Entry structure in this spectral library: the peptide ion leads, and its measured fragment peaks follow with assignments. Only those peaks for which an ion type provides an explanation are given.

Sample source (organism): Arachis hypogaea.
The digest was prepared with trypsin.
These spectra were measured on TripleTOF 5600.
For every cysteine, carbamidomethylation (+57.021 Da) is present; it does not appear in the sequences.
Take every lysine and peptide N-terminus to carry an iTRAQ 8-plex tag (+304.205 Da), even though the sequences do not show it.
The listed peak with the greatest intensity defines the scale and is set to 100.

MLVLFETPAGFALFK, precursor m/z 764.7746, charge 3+
598.3825, 56 y2+
620.4017, 31 a3+
648.4088, 100 b3+
711.4755, 40 y3+
761.4868, 95 b4+
782.4974, 50 y4+
1037.5997, 37 b6+
1138.6560, 50 b7+
1154.7009, 34 y8+
Probability: 99%

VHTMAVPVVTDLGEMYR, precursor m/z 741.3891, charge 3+
110.0725, 74 imm. H
175.1195, 85 y1+
305.2100, 100 tag ion
404.2762, 100 b1+
541.3333, 34 b2+
642.3818, 44 b3+
768.3729, 54 y6+
773.4281, 46 b4+
844.4501, 92 b5+
943.5303, 38 b6+
984.4316, 54 y8+
1083.5154, 42 y9+
Probability: 99%

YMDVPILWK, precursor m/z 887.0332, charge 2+
136.0766, 4 imm. Y
159.0936, 6 imm. W
305.2117, 16 tag ion
440.2789, 9 a1+
451.3174, 34 y1+
468.2752, 46 b1+
599.3226, 8 b2+
637.3869, 18 y2+
714.3367, 100 b3+
750.4853, 9 y3+
785.4136, 6 a4+
813.4012, 50 b4+
910.4681, 10 b5+
960.6046, 31 y5+
1023.5554, 7 b6+
1059.6946, 14 y6+
1136.6179, 18 b7+
1174.7170, 9 y7+
1305.7505, 13 y8+
1322.7017, 5 b8+
Probability: 99%

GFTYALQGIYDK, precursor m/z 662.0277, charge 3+
136.0785, 100 imm. Y
362.2299, 26 b1+
451.3245, 92 y1+
509.3053, 51 b2+
566.3324, 54 y2+
592.3341, 50 b3-H2O+
610.3414, 67 b3+
729.3877, 44 y10-H2O++
729.4133, 40 y3+
755.3900, 25 b4-H2O+
773.4086, 43 b4+
844.4435, 50 b5+
899.5107, 16 y5+
957.5178, 13 b6+
1142.6019, 31 b8+
Probability: 99%

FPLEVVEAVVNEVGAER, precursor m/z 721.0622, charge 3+
175.1180, 20 y1+
201.1240, 9 internal EV-CO
214.1178, 9 internal VN
229.1176, 17 internal EV
244.0905, 12 internal NE
305.2125, 15 tag ion
340.1830, 13 internal PLE
358.1712, 7 y3-NH3+
375.1974, 7 y3+
415.1924, 7 y4-NH3+
424.2779, 15 a1+
432.2208, 20 y4+
439.2518, 7 internal PLEV
452.2776, 100 b1+
531.2883, 19 y5+
549.3239, 12 b2+
634.4127, 7 a3+
642.3137, 12 y6-H2O+
757.3618, 7 y7-NH3+
774.3876, 19 y7+
791.4512, 59 b4+
856.4148, 7 y8-NH3+
873.4346, 52 y8+
890.5273, 14 b5+
972.5019, 20 y9+
989.5794, 10 b6+
1043.5663, 11 y10+
1118.6240, 11 b7+
1172.5844, 18 y11+
1271.6539, 9 y12+
Probability: 99%